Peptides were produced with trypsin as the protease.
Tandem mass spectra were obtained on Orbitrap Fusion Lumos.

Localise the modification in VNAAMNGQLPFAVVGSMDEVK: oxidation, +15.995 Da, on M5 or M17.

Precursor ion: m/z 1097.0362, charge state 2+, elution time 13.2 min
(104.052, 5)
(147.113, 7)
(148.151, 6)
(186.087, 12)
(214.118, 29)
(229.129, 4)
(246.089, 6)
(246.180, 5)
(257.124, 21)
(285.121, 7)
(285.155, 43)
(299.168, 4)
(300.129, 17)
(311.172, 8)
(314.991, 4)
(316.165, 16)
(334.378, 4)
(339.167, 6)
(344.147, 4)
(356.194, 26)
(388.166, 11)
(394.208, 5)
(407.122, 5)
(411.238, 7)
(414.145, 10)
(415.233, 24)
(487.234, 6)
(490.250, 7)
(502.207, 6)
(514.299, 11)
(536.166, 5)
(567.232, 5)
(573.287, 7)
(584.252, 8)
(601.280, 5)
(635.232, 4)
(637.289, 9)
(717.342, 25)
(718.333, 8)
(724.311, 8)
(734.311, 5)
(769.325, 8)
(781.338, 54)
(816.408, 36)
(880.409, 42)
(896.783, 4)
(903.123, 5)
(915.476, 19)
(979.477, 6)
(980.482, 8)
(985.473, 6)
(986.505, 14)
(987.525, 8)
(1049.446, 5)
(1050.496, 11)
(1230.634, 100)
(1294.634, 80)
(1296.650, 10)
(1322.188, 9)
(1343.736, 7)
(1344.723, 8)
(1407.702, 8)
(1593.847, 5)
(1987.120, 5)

Take y7 at 781.338, y8 at 880.409 and y12 at 1294.634: this evidence fits M17 and not M5. The modification resides on M17; written in full, VNAAMNGQLPFAVVGSM[Oxidation]DEVK.

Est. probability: 0.99
Fragment matches: immonium M (104.052), y1 (147.113), int. NA (186.087), b2 (214.118), int. MN (246.089), y2 (246.180), int. NAA (257.124), b3 (285.155), int. NGQ (300.129), int. PFA (316.165), b4-NH3 (339.167), int. DEV (344.147), b4 (356.194), int. NAAM (388.166), int. GSM[Oxidation]D (407.122), int. PFAV (415.233), b5 (487.234), y4 (490.250), int. PFAVV (514.299), y5-CH4SO (573.287), b6-NH3 (584.252), b6 (601.280), y5 (637.289), y7-CH4SO (717.342), y6 (724.311), b8-NH3 (769.325), y7 (781.338), y8-CH4SO (816.408), y8 (880.409), y9-CH4SO (915.476), y9 (979.477), y10 (1050.496), y12-CH4SO (1230.634), y12 (1294.634), b13-NH3 (1296.650), y13 (1407.702)